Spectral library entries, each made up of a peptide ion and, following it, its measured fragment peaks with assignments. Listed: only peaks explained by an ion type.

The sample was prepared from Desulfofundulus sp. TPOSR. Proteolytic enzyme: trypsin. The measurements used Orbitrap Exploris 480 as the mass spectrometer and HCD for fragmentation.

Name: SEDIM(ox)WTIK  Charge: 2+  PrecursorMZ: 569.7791
102.055 7 imm. E
129.103 20 y1-H2O+
130.087 9 y1-NH3+
147.114 20 y1+
189.088 100 a2+
201.124 10 internal DI-CO
215.140 4 internal TI
217.083 59 b2+
229.120 3 internal DI
245.079 4 internal ED
260.198 11 y2+
261.130 3 internal IM(ox)
314.100 5 b3-H2O+
332.111 39 b3+
334.125 4 internal M(ox)W
361.246 14 y3+
376.156 11 internal DIM(ox)
547.327 23 y4+
560.769 4 precursor-H2O++
630.363 18 y5-CH4SO+
694.361 41 y5+
743.453 13 y6-CH4SO+
807.448 18 y6+
858.477 49 y7-CH4SO+
904.461 4 y7-H2O+
922.476 71 y7+
1033.514 3 y8-H2O+
1051.523 3 y8+
Estimated probability: 0.98

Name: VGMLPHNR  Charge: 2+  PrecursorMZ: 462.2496
104.053 35 imm. M
110.072 13 imm. H
129.103 5 a2+
157.098 7 b2+
161.075 1 internal GM-CO
175.120 8 y1+
189.070 4 internal GM
235.120 2 internal PH
262.142 16 y4++
272.136 1 y2-NH3+
288.139 20 b3+
289.166 2 y2+
302.155 2 internal GML
318.682 4 y5++
349.164 1 internal PHN
409.196 1 y3-NH3+
412.715 6 y7++
426.221 6 y3+
505.265 1 y4-H2O+
506.248 6 y4-NH3+
523.276 100 y4+
636.361 15 y5+
767.402 7 y6+
807.393 1 y7-NH3+
824.421 20 y7+
Estimated probability: 0.99

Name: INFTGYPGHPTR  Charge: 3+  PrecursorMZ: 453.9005
110.072 19 imm. H
120.081 36 imm. F
136.076 52 imm. Y
175.119 23 y1+
211.109 10 b2-NH3+
228.135 19 b2+
255.644 11 y4++
332.682 50 y6++
373.221 33 y3+
414.216 8 y7++
493.251 6 y9++
493.753 7 y9++ 13C
510.284 7 y4+
567.304 18 y5+
664.354 100 y6+
884.446 27 y8+
985.492 14 y9+
Estimated probability: 0.99

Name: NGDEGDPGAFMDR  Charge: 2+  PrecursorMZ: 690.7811
102.056 3 imm. E
144.078 2 a2+
155.046 2 b2-NH3+
172.073 14 b2+
173.057 2 internal GD
175.120 8 y1+
245.078 4 internal DE
269.090 2 b3-H2O+
270.074 5 b3-NH3+
284.090 2 internal GDE-H2O
287.101 11 b3+
290.148 2 y2+
302.100 4 internal GDE
388.148 1 a4+
397.189 12 y7++
398.134 1 b4-H2O+
399.117 3 b4-NH3+
416.143 4 b4+
417.129 3 internal DEGD
421.186 4 y3+
456.139 3 b5-NH3+
568.255 9 y4+
570.181 3 b6-H2O+
588.192 4 b6+
639.296 3 y5+
696.314 7 y6+
793.370 100 y7+
908.396 6 y8+
965.418 16 y9+
1076.445 2 y10-H2O+
1094.463 9 y10+
1209.489 5 y11+
Estimated probability: 0.99

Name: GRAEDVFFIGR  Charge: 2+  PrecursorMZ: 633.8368
102.056 9 imm. E
120.081 100 imm. F
175.119 29 y1+
345.229 6 y3+
529.240 24 b5+
639.363 9 y5+
738.434 29 y6+
775.385 12 b7+
853.471 8 y7+
922.445 15 b8+
1053.534 16 y9+
Estimated probability: 0.99